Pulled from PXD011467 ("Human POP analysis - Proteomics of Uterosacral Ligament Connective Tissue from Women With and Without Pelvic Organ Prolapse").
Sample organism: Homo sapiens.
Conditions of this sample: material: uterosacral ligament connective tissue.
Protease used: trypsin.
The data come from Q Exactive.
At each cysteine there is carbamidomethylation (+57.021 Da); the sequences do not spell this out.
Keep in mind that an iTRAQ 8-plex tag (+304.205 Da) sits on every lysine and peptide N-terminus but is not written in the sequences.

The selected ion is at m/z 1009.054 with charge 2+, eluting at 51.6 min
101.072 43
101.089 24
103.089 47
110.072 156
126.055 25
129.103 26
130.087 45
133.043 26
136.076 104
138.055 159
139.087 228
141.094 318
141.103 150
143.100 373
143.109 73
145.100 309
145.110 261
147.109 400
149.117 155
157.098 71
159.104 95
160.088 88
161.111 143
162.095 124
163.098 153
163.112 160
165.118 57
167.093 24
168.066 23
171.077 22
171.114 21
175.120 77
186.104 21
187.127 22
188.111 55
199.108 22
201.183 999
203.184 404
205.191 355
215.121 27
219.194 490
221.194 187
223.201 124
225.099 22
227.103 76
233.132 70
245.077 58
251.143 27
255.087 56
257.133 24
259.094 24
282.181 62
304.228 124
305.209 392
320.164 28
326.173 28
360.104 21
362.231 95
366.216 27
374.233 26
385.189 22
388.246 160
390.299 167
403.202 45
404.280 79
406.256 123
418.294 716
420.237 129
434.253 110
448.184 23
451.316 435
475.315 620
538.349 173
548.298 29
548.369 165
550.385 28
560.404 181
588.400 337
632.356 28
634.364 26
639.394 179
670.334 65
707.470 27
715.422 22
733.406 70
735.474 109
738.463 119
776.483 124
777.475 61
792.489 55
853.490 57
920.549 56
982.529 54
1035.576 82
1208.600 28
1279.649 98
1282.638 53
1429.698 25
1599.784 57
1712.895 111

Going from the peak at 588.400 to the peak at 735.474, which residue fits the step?
With a residue mass of 147.068, phenylalanine (F) matches the gap of 147.074.

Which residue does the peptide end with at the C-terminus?
K, lysine.

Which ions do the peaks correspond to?
mz,ion
451.316,y1 +K
538.349,y2 +S
639.394,y3 +T
738.463,y4 +V
853.490,y5 +D
982.529,y6 +E
1282.638,y9 +GQD
1429.698,y10 +F
418.294,b1 +I
475.315,b2 +G
588.400,b3 +I
735.474,b4 +F
792.489,b5 +G
920.549,b6 +Q
1035.576,b7 +D
1279.649,b9 +ED
1208.600,y8-NH3
390.299,a1
560.404,a3
707.470,a4
360.104,int DED
448.184,int FGQD
101.072,imm Q
305.209,whole tag

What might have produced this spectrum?
IGIFGQDEDVTSK - near certain, 99%

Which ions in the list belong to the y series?
y1, y2, y3, y4, y5, y6, y9 and y10.

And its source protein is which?
Sarcoplasmic/endoplasmic reticulum calcium ATPase 2 (ATP2A2, P16615), residues 638 to 650.

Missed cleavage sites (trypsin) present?
No.

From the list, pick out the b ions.
b1, b2, b3, b4, b5, b6, b7 and b9.